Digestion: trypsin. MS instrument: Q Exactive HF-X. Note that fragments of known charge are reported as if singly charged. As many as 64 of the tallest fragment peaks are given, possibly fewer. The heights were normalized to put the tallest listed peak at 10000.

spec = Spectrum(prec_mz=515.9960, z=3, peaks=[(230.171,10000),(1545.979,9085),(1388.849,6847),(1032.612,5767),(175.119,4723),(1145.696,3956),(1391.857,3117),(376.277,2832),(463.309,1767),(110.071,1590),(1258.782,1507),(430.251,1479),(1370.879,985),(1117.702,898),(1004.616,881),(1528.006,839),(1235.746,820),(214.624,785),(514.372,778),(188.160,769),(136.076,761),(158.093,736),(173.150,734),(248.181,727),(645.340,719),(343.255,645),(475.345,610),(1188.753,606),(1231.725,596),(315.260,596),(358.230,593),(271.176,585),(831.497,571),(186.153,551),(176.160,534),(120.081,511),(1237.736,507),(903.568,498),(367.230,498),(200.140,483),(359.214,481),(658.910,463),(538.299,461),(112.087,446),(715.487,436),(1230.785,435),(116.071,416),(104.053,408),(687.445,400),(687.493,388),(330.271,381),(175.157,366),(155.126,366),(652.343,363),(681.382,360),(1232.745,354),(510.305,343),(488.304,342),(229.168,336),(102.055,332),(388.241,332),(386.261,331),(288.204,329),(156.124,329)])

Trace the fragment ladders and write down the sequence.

The 3+ precursor ion, m/z 515.9960, has neutral mass 1544.966 Da.

y series, read from the C-terminus, starting from water plus a proton (19.018):
y1 175.119: +156.101 = R
y2 288.204: +113.085 = L/I
y4 514.372: +226.168 = perhaps L/I + L/I
y? 831.497: +317.125 = perhaps M + W (order unknown)
y? 1188.753: +357.256 = K(+229.16)
Remaining mass between the last y ion and MH+: 357.22 = Q with the terminal +229.16

b ladder (N-terminus first), start = proton (1.007):
b1 358.230: +357.223 = Q with the terminal +229.16
b2 715.487: +357.257 = K(+229.16)
b4 903.568: +188.081 = perhaps G + M, or S + T (order unknown)
b5 1032.612: +129.044 = E
b6 1145.696: +113.084 = L/I
b7 1258.782: +113.086 = L/I
From the final b ion to the whole peptide (MH+ minus water): 269.18 = perhaps L/I + R (order unknown)

The steps fix (tmt)-QK(tmt)<gap 188.081>ELLLR, where a mass stands for residues that they leave open. Any L could be I.

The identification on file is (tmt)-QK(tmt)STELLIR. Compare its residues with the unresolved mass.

- ST: calculated 188.080, observed 188.081
The whole peptide comes to 1544.966 Da, against 1544.966 measured.

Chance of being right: 99%
Assigned peaks: 230.171 = intact tag, 1545.979 = precursor+, 1032.612 = b5+, 175.119 = y1+, 1145.696 = b6+, 1258.782 = b7+, 1117.702 = a6+, 1004.616 = a5+, 514.372 = y4+, 158.093 = y1-NH3+, 1188.753 = y8+, 358.230 = b1+, 271.176 = y2-NH3+, 831.497 = y7+, 903.568 = b4+, 112.087 = Imm-R-NH3, 715.487 = b2+, 1230.785 = a7+, 687.493 = a2+, 102.055 = Imm-E, 288.204 = y2+